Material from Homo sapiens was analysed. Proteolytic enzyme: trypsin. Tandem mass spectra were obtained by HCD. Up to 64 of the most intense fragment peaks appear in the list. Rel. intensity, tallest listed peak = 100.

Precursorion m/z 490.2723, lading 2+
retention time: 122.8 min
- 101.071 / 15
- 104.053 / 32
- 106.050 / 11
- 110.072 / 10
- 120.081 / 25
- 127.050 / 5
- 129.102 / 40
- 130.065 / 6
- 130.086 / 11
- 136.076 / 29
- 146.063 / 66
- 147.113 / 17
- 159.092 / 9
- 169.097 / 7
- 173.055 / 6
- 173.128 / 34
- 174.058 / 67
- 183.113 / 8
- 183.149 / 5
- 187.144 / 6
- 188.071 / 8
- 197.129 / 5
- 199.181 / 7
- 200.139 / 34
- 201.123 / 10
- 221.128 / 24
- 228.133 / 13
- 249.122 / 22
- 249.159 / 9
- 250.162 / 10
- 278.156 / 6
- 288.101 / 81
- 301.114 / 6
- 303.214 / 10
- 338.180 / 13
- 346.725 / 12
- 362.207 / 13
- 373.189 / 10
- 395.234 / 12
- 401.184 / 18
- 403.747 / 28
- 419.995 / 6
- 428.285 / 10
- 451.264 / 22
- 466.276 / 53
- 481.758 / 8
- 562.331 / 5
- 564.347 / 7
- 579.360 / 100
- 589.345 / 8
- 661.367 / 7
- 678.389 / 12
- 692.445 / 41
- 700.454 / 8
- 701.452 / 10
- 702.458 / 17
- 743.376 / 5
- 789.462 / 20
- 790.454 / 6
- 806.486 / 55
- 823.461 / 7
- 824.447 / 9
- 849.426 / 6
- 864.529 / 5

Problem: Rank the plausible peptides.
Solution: (ac)-MNLLYRK (prob. 99%)

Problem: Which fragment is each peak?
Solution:
| m/z | ion |
|---|---|
| 579.360 | y4 |
| 288.101 | b2 |
| 174.058 | b1 |
| 146.063 | a1 |
| 806.486 | y6 |
| 466.276 | y3 |
| 692.445 | y5 |
| 129.102 | y1-H2O |
| 200.139 | int NL-CO |
| 104.053 | imm. M |
| 136.076 | imm. Y |
| 403.747 | y6^2 |
| 789.462 | y6-NH3 |
| 401.184 | b3 |
| 147.113 | y1 |
| 228.133 | int NL |
| 346.725 | y5^2 |
| 395.234 | y6-NH3^2 |
| 130.086 | y1-NH3 |
| 373.189 | a3 |
| 303.214 | y2 |
| 481.758 | prec-NH3^2 |
| 562.331 | y4-NH3 |

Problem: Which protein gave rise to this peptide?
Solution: Neuronal tyrosine-phosphorylated phosphoinositide-3-kinase adapter 1 (NYAP1, Q6ZVC0), residues 1 to 7.